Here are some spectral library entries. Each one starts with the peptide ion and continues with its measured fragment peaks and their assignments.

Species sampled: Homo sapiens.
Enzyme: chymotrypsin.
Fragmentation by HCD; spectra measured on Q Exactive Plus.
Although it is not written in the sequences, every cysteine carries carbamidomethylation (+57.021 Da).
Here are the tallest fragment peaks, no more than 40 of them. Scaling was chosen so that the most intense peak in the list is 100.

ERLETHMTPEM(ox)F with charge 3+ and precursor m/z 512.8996
102.055	13	a(1)
110.072	28	imm H
120.081	100	imm F
129.102	26	?
136.076	50	?
159.092	30	?
159.113	30	?
165.054	43	?
166.086	54	y(1)
182.081	66	?
187.108	10	?
199.181	16	?
212.103	12	?
213.087	13	?
227.102	20	int PE
227.175	10	?
328.150	11	int TPE
369.698	20	?
374.139	23	int PEM(ox)
383.695	33	b(6)²⁺
430.191	12	?
436.539	17	?
449.215	21	b(7)²⁺
451.230	13	?
477.727	14	?
485.561	11	?
490.734	29	b(8)-H2O²⁺
491.566	28	prec-CH4SO³⁺
499.739	83	b(8)²⁺
503.726	74	?
528.279	11	b(4)
580.272	14	?
603.781	12	b(10)-H2O²⁺
612.787	43	b(10)²⁺
629.327	13	b(5)
713.308	11	?
744.333	13	?
766.372	25	?
767.356	36	?
998.471	15	b(8)
Chance of being right: 99%

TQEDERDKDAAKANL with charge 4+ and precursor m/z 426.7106
101.071	17	imm Q
102.055	17	imm E
110.072	12	?
119.082	66	?
129.102	100	?
132.102	42	y(1)
136.076	11	?
173.128	47	?
195.076	34	?
200.139	12	?
212.104	16	b(2)-H2O
226.119	11	?
230.113	51	b(2)
322.653	12	?
395.881	19	?
396.104	13	?
410.885	25	y(11)³⁺
435.681	15	?
445.276	12	y(4)
471.230	13	?
485.556	11	?
485.884	20	?
486.229	26	?
486.571	14	?
491.561	25	?
492.242	18	y(13)³⁺
495.910	13	?
500.204	17	?
513.918	23	?
514.249	33	?
516.312	17	y(5)
528.924	26	?
529.255	57	?
550.772	17	?
587.351	18	y(6)
606.289	15	?
661.803	11	?
670.808	11	?
673.326	15	?
728.326	14	?
Chance of being right: 99%

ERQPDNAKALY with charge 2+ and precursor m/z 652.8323
101.071	10	imm Q
102.055	11	a(1)
110.071	27	?
129.102	100	?
130.050	19	?
132.102	12	?
133.043	13	?
136.075	15	imm Y
147.076	35	?
156.076	12	?
157.134	11	?
166.054	9	?
178.053	18	?
182.081	18	y(1)
185.128	15	?
210.025	60	?
213.087	9	?
248.123	15	?
276.066	9	?
277.086	10	?
279.134	40	?
292.132	13	?
295.167	10	y(2)
491.757	10	?
496.749	50	b(9)-H2O²⁺
505.753	64	b(9)²⁺
507.225	12	?
548.299	16	y(5)-NH3
551.270	17	?
562.296	30	b(10)²⁺
608.285	14	b(5)-H2O
624.321	17	?
626.292	11	b(5)
634.305	38	?
643.827	13	prec-H2O²⁺
783.380	10	a(7)
811.368	28	b(7)
828.391	24	?
939.459	18	b(8)
1013.452	9	?
Chance of being right: 99%

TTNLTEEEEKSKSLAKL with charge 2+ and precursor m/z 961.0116
106.780	13	?
106.836	17	?
129.102	79	?
175.108	14	a(2)
185.092	12	b(2)-H2O
200.139	36	int AK
203.103	21	b(2)
228.134	12	int NL
260.197	56	y(2)
279.134	100	?
299.135	27	b(3)-H2O
317.145	55	b(3)
331.233	26	y(3)
402.234	15	a(4)
415.254	13	?
430.231	23	b(4)
513.268	12	b(5)-H2O
531.353	20	y(5)
560.234	13	?
659.445	11	y(6)
746.500	17	?
802.937	13	y(14)²⁺
832.386	16	?
859.959	22	y(15)²⁺
874.585	14	y(8)
895.463	47	b(16)²⁺
904.470	13	?
930.349	21	?
943.501	11	?
952.002	31	prec-H2O²⁺
952.506	45	prec-NH3²⁺
1003.635	13	y(9)
1043.448	11	?
1132.668	15	y(10)
1232.598	12	?
1261.699	19	y(11)
1262.720	12	?
1390.723	30	y(12)
1491.793	39	y(13)
1661.834	15	b(15)
Chance of being right: 99%